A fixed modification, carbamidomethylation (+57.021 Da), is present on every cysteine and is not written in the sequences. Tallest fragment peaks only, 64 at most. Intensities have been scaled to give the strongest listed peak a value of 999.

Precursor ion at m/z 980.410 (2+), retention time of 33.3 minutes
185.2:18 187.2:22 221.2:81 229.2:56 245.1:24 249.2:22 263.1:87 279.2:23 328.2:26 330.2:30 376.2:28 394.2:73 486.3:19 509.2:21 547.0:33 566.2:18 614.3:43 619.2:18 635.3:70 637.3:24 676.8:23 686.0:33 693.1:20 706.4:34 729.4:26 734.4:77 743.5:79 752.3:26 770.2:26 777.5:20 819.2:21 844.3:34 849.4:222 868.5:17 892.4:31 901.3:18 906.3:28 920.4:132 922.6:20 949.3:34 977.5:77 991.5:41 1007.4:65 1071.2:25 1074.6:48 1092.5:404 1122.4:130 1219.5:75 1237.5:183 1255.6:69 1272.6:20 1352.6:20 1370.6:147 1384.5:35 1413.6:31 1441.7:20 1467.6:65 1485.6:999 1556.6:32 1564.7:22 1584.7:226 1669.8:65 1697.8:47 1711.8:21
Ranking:
1. TFDDRVDAGDYDDVLDE (near certain)
Calculated monoisotopic mass: 1958.8018 Da
Share of listed intensity explained: 71%
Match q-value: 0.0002
Stretches of unproven order: T1-F2, D3-R5, D16-E17
Annotated peaks:
1485.6 b13
1092.5 b10
1584.7 b14
849.4 b7
1237.5 b11-H2O
1370.6 b12
920.4 b8
263.1 y2
221.2 a2
977.5 b9
734.4 b6
635.3 b5
1255.6 b11
1467.6 b13-H2O
1669.8 a15
1074.6 b10-H2O
1697.8 b15
706.4 a6
1556.6 a14
892.4 a8
376.2 y3
245.1 y2-H2O
249.2 b2
1711.8 y15
1352.6 b12-H2O
868.5 y7

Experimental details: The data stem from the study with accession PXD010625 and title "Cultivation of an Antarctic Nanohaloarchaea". Conditions of this sample: run type: fraction series; organism: Candidatus Nanohaloarchaeum antarcticus with Halorubrum lacusprofundi (enrichment co-culture); material: cells (whole cell protein extract); extract: SDS-PAGE gel slice, in-gel trypsin digest; fraction: gel slice below 52 kDa. Protease for the digest: trypsin. The experiment used Orbitrap Fusion Lumos as its mass spectrometer. The fragment scans are low resolution (about ±0.5 m/z).